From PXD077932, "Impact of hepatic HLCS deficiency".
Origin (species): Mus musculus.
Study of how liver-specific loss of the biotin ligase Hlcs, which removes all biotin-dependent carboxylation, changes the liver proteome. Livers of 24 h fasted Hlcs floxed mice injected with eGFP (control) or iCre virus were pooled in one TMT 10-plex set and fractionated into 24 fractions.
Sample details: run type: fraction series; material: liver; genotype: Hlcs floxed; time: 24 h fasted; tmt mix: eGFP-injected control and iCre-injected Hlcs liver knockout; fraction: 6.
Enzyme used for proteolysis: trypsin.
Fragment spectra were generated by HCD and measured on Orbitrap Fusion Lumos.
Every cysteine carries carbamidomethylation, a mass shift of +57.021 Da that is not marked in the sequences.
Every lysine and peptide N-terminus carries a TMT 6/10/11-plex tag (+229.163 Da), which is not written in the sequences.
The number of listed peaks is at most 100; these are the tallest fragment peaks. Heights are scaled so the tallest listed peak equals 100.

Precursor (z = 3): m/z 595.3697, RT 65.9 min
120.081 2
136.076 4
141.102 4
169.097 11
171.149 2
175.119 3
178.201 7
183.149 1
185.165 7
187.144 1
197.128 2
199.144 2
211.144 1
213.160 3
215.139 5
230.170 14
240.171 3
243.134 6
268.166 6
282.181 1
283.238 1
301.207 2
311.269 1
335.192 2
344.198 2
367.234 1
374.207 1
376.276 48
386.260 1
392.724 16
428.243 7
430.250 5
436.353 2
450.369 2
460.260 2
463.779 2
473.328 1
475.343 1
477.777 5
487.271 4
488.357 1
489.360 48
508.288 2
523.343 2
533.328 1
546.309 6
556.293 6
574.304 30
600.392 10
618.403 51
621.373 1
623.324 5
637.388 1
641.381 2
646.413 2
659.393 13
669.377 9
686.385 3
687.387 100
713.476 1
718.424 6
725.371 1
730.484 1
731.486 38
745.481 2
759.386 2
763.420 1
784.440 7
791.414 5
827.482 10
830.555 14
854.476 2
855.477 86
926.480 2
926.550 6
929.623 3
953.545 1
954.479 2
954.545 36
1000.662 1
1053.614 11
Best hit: AEGSLPAVVIEIK (0.99)
Theoretical neutral mass: 1783.0861 Da | Share of listed intensity explained: 84% | Cleavages seen: 12 of 12 | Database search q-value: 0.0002 | Protein: Proton-coupled zinc antiporter SLC30A1 (Slc30a1, Q60738) | Protein positions: 480-492 | Observed mass: 1783.087 Da
Fragment matches:
internal-PA-CO	141.102
internal-PA	169.097
internal-VV-CO	171.149
internal-LP-CO	183.149
internal-VI-CO	185.165
internal-VV	199.144
internal-LP	211.144
internal-VI	213.160
internal-IE-CO	215.139
cleaved tag	230.170
internal-IE	243.134
internal-PAV	268.166
internal-LPA	282.181
b1+	301.207
internal-PAVV	367.234
y1+	376.276
b2+	430.250
b3+	487.271
y2+	489.360
a4+	546.309
b4-H2O+	556.293
b4+	574.304
y3-H2O+	600.392
y3+	618.403
a5+	659.393
b5-H2O+	669.377
b5+	687.387
y4-H2O+	713.476
y4+	731.486
b6+	784.440
a7+	827.482
y5+	830.555
b7+	855.477
a8+	926.550
y6+	929.623
b8+	954.545
y7+	1000.662
b9+	1053.614